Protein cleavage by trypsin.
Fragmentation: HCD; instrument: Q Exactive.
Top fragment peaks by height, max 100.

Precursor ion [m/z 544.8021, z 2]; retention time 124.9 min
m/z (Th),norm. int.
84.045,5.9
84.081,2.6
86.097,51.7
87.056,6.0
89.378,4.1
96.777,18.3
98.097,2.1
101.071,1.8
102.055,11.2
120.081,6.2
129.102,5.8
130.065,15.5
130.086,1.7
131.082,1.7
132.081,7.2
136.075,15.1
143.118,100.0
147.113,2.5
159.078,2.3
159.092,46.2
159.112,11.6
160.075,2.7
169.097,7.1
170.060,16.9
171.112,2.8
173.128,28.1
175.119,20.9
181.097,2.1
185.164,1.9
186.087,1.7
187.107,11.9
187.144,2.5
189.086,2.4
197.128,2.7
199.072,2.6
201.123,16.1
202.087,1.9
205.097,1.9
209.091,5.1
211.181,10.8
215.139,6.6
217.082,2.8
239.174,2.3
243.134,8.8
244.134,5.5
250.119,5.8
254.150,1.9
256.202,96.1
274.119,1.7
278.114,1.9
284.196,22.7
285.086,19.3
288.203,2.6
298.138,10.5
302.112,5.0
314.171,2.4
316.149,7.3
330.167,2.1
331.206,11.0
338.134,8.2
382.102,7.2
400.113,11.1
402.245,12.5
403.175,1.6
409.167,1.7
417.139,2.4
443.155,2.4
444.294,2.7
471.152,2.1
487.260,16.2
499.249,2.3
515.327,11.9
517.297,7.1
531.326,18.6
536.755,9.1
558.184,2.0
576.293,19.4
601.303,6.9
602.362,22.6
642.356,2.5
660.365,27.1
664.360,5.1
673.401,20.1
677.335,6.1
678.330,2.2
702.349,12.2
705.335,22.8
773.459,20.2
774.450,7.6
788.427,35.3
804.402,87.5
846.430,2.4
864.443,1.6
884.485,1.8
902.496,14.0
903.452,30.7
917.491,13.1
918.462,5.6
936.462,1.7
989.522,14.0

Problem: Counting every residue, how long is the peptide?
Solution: The peptide has 10 residues.

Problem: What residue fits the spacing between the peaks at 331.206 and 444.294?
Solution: Measured gap 113.088 versus residue mass 113.084: a match to leucine or isoleucine (L/I).

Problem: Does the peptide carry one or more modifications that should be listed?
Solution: Nope.

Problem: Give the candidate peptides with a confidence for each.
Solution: VSELESLGVR [99%]

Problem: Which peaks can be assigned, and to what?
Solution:
- 84.045: imm E-18
- 86.097: imm L/I
- 102.055: imm E
- 159.112: a2
- 169.097: b2-18
- 175.119: y1
- 187.107: b2
- 298.138: b3-18
- 316.149: b3
- 331.206: y3
- 444.294: y4
- 531.326: y5
- 642.356: y6-18
- 660.365: y6
- 773.459: y7
- 884.485: y8-18
- 902.496: y8
- 989.522: y9
Likely also present: WDDASINIR (2+, m/z 545.27): y2 288.203, b2 302.112, y3 402.245, b3 417.139, y4 515.327, y5 602.362, y6 673.401, y7 788.427, y8 903.452